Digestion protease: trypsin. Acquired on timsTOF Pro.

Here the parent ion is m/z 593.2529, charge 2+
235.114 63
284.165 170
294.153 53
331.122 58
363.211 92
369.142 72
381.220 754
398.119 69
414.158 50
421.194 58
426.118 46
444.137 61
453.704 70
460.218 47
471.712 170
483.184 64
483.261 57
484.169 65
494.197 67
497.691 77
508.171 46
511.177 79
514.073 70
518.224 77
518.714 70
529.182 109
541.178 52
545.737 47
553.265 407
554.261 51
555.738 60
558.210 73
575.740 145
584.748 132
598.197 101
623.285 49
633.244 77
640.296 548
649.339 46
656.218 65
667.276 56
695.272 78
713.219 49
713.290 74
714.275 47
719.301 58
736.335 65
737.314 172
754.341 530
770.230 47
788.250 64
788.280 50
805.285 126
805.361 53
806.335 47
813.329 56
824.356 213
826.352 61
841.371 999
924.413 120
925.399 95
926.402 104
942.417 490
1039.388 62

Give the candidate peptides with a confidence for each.
GGETSNSGDPHK
Reliability: 99%
Other contenders: none

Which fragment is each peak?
{"internal PH": 235.114, "y2": 284.165, "y3-H2O": 363.211, "y3": 381.220, "b5-H2O": 414.158, "y8^2": 421.194, "y9^2": 471.712, "b6-NH3": 529.182, "y5": 553.265, "y11-H2O^2": 555.738, "precursor-NH3^2": 584.748, "b7": 633.244, "y6": 640.296, "y7-H2O": 736.335, "y7-NH3": 737.314, "y7": 754.341, "b9-NH3": 788.250, "b9": 805.285, "y8": 841.371, "y9-H2O": 924.413, "y9-NH3": 925.399, "y9-NH3 13C": 926.402, "y9": 942.417, "b11": 1039.388}

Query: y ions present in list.
y2, y3, y5, y6, y7, y8 and y9.